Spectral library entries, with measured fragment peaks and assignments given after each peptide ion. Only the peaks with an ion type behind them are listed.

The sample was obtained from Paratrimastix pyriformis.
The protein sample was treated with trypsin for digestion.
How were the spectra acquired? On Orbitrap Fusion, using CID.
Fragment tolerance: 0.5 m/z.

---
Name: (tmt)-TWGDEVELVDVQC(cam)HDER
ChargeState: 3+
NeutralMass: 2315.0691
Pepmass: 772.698
mz: [287.19, 304.29, 331.25, 419.24, 459.28, 472.30, 517.24, 523.87, 529.78, 556.25, 557.27, 574.33, 579.23, 580.27, 629.90, 635.80, 671.34, 689.38, 700.42, 716.27, 717.38, 749.92, 818.40, 819.54, 827.25, 844.45, 881.00, 899.48, 917.50, 918.59, 943.60, 949.48, 1007.06, 1028.47, 1046.76, 1058.46, 1071.70, 1157.62, 1158.55, 1159.63, 1160.55, 1258.74, 1259.88, 1270.72, 1373.75, 1374.71, 1399.80, 1472.83, 1600.84]
intensity: [2.1, 32.6, 2.0, 6.2, 9.2, 13.4, 2.2, 17.3, 12.5, 12.7, 1.6, 3.1, 9.1, 15.8, 8.4, 11.1, 2.2, 14.4, 4.9, 32.9, 4.2, 4.9, 36.0, 6.0, 9.6, 36.3, 4.0, 2.6, 26.3, 4.6, 21.9, 4.2, 100.0, 2.4, 79.0, 58.3, 15.9, 22.6, 4.1, 24.5, 6.0, 11.8, 3.3, 5.8, 16.8, 4.7, 4.2, 5.8, 2.2]
ion: ["y2-17", "y2", "b1", "y3", "b6(2+)", "y7(2+)", "b2", "b7(2+)", "y8(2+)", "y4", "y4 isotope", "b3", "y9(2+)", "b8(2+)", "b9(2+)", "y10(2+)", "b4-18", "b4", "y11(2+)", "y5", "y5 isotope", "y12(2+)", "b5", "b5 isotope", "y6-17", "y6", "b13(2+)", "b6-18", "b6", "b6 isotope", "y7", "b14(2+)", "b15(2+)", "b7-18", "b7", "y8", "b16(2+)", "y9", "y9 isotope", "b8", "b8 isotope", "b9", "b9 isotope", "y10", "b10", "b10 isotope", "y11", "b11", "b12"]
Estimated confidence: 99%